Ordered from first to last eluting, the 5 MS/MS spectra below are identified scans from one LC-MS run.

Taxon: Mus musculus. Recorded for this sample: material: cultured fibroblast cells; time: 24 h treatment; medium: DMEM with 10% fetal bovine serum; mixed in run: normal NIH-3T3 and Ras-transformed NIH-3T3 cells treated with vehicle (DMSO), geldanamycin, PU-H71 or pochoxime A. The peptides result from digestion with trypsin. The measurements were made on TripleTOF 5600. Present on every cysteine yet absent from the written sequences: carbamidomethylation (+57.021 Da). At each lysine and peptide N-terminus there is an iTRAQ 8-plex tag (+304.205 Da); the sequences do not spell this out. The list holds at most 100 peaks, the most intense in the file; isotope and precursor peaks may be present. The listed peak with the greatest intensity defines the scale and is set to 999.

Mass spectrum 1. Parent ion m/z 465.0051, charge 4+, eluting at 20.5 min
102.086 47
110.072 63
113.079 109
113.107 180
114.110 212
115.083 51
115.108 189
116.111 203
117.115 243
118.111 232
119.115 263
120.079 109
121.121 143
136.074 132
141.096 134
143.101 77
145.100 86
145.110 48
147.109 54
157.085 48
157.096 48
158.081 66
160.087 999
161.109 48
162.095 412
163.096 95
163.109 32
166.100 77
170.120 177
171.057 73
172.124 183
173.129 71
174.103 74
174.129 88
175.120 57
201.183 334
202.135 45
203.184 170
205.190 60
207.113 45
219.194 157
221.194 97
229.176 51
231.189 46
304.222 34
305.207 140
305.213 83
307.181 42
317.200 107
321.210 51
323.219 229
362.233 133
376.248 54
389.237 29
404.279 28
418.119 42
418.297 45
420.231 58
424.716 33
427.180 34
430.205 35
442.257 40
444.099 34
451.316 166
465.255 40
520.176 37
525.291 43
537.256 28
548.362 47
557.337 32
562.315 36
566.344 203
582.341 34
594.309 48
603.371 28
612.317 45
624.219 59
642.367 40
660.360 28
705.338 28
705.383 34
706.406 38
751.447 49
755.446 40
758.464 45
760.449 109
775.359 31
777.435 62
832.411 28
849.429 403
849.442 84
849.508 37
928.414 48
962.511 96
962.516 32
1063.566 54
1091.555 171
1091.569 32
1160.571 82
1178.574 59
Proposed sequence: DRGTDLESLDK
Assignment confidence: probable, 90%
Ions assigned: 119.115 -> tag reporter, 117.115 -> tag reporter, 118.111 -> tag reporter, 114.110 -> tag reporter, 116.111 -> tag reporter, 566.344 -> y2, 115.108 -> tag reporter, 113.107 -> tag reporter, 451.316 -> y1, 121.121 -> tag reporter, 849.442 -> b5, 305.213 -> intact tag, 1160.571 -> b8-H2O, 1178.574 -> b8, 1063.566 -> a7, 562.315 -> y7++, 962.516 -> b6, 1091.569 -> b7, 832.411 -> b5-NH3

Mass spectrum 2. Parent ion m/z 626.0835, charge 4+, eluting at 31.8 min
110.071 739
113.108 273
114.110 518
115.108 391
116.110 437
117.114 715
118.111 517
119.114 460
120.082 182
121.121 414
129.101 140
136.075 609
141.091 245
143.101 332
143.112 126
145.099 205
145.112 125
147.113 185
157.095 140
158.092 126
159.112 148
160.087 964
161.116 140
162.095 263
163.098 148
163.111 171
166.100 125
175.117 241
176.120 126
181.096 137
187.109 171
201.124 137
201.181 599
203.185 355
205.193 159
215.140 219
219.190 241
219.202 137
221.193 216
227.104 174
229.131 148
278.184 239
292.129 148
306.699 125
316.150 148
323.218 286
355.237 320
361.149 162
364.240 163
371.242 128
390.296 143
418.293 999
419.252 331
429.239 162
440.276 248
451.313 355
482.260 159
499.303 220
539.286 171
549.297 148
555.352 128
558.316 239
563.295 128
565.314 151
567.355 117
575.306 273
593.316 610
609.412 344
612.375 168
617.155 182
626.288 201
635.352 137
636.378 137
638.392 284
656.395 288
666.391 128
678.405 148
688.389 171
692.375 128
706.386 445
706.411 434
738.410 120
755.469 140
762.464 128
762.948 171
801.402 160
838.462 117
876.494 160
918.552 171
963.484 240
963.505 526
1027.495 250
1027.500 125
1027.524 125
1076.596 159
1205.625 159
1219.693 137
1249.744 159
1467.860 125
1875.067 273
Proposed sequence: LHTVYQSVELPETHQM[+15.9949]LR
Assignment confidence: confident, 99%
Ions assigned: 418.293 -> b1, 110.071 -> immonium H, 117.114 -> tag reporter, 136.075 -> immonium Y, 114.110 -> tag reporter, 118.111 -> tag reporter, 119.114 -> tag reporter, 116.110 -> tag reporter, 121.121 -> tag reporter, 115.108 -> tag reporter, 656.395 -> b3, 638.392 -> b3-H2O, 113.108 -> tag reporter, 175.117 -> y1, 278.184 -> b2++, 558.316 -> b7-H2O++, 918.552 -> b5, 801.402 -> y6, 1205.625 -> y10-CH4SO, 316.150 -> internal SVE, 390.296 -> a1, 755.469 -> b4, 563.295 -> y4, 371.242 -> y3-CH4SO, 555.352 -> b2, 158.092 -> y1-NH3, 1027.500 -> y8

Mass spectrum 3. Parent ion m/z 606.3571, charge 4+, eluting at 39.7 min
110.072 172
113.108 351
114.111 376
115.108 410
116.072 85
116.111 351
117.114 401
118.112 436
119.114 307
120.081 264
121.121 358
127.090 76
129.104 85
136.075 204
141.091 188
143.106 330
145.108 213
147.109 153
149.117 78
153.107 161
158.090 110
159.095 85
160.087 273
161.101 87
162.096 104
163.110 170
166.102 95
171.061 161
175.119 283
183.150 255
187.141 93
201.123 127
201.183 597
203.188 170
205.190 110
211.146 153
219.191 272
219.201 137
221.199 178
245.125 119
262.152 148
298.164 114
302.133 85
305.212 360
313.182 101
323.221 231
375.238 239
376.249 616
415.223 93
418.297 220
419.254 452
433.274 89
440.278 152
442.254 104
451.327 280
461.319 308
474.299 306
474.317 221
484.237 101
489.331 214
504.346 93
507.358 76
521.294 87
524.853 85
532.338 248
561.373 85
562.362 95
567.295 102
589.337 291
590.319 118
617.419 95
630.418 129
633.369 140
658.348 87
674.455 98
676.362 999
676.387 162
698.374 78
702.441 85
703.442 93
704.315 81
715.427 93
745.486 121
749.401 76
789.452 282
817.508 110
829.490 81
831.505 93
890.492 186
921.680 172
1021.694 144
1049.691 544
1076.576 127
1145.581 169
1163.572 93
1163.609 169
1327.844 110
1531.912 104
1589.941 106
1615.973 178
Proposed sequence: ALKQPLSADTLSDVLSR
Assignment confidence: confident, 99%
Ions assigned: 676.362 -> y6, 376.249 -> b1, 1049.691 -> b4, 118.112 -> tag reporter, 115.108 -> tag reporter, 117.114 -> tag reporter, 114.111 -> tag reporter, 305.212 -> intact tag, 121.121 -> tag reporter, 113.108 -> tag reporter, 116.111 -> tag reporter, 461.319 -> b3++, 119.114 -> tag reporter, 474.299 -> y4, 589.337 -> y5, 175.119 -> y1, 789.452 -> y7, 375.238 -> y3, 489.331 -> b2, 890.492 -> y8, 1615.973 -> b10-H2O, 1145.581 -> y11-H2O, 262.152 -> y2, 1021.694 -> a4, 630.418 -> b6++, 1076.576 -> y10, 245.125 -> y2-NH3, 158.090 -> y1-NH3, 484.237 -> internal PLSAD, 1163.572 -> y11, 658.348 -> y6-H2O, 302.133 -> internal SDV

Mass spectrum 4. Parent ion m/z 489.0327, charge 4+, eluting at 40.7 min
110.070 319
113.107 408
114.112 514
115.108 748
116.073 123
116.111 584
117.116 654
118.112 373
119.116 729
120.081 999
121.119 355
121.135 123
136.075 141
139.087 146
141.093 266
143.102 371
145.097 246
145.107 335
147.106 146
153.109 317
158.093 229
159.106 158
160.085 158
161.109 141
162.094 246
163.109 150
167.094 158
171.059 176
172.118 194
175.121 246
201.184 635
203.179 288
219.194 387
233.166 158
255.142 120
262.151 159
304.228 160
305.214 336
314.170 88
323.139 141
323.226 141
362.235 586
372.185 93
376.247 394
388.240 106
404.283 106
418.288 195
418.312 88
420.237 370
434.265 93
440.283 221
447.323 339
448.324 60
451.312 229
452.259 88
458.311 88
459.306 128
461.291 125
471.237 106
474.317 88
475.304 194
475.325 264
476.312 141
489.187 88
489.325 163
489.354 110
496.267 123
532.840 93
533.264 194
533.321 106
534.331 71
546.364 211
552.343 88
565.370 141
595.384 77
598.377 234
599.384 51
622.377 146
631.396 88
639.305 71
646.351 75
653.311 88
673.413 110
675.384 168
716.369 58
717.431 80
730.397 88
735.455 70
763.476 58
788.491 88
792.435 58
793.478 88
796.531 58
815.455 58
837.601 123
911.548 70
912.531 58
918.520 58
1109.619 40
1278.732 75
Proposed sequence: AVAEIMLEGHFK
Assignment confidence: confident, 99%
Ions assigned: 115.108 -> tag reporter, 119.116 -> tag reporter, 117.116 -> tag reporter, 116.111 -> tag reporter, 114.112 -> tag reporter, 113.107 -> tag reporter, 376.247 -> b1, 118.112 -> tag reporter, 121.119 -> tag reporter, 447.323 -> a2, 305.214 -> intact tag, 110.070 -> immonium H, 475.325 -> b2, 451.312 -> y1, 546.364 -> b3, 452.259 -> y5-H2O++, 788.491 -> b5, 1278.732 -> y8, 735.455 -> y3, 448.324 -> a2 isotope

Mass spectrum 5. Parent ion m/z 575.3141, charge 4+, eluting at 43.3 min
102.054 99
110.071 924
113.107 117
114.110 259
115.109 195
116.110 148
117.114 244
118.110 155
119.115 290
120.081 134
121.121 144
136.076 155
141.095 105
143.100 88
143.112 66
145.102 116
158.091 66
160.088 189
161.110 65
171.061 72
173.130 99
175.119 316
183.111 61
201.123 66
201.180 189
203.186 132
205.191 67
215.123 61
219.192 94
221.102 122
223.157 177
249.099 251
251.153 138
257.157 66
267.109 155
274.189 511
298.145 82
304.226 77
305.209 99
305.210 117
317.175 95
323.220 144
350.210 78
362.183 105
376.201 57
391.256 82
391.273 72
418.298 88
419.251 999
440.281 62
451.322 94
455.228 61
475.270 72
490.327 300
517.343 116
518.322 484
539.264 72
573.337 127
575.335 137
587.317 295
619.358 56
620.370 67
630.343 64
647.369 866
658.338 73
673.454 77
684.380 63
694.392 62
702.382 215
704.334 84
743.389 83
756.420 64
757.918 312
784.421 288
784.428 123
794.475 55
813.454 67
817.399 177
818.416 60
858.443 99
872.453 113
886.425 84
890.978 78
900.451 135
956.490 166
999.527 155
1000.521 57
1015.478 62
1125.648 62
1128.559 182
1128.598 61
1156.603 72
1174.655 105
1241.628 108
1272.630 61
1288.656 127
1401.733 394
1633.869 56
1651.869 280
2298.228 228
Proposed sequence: NVEHIIDSLRDEGIEVR
Assignment confidence: confident, 99%
Ions assigned: 419.251 -> b1, 110.071 -> immonium H, 647.369 -> b3, 274.189 -> y2, 518.322 -> b2, 1401.733 -> y12, 175.119 -> y1, 757.918 -> y13++, 490.327 -> a2, 587.317 -> y10++, 119.115 -> tag reporter, 1651.869 -> y14, 114.110 -> tag reporter, 249.099 -> internal EH-H2O, 117.114 -> tag reporter, 702.382 -> y6, 115.109 -> tag reporter, 223.157 -> internal HI-CO, 817.399 -> y7, 956.490 -> y8-NH3, 267.109 -> internal EH, 118.110 -> tag reporter, 116.110 -> tag reporter, 121.121 -> tag reporter, 251.153 -> internal HI, 573.337 -> y5, 1288.656 -> y11, 784.428 -> b4, 113.107 -> tag reporter, 173.130 -> internal SL-CO, 391.256 -> a1, 890.978 -> y15++, 1156.603 -> y10-NH3, 257.157 -> y2-NH3, 158.091 -> y1-NH3, 201.123 -> internal SL, 630.343 -> b3-NH3, 684.380 -> y6-H2O, 183.111 -> internal SL-H2O, 1633.869 -> y14-H2O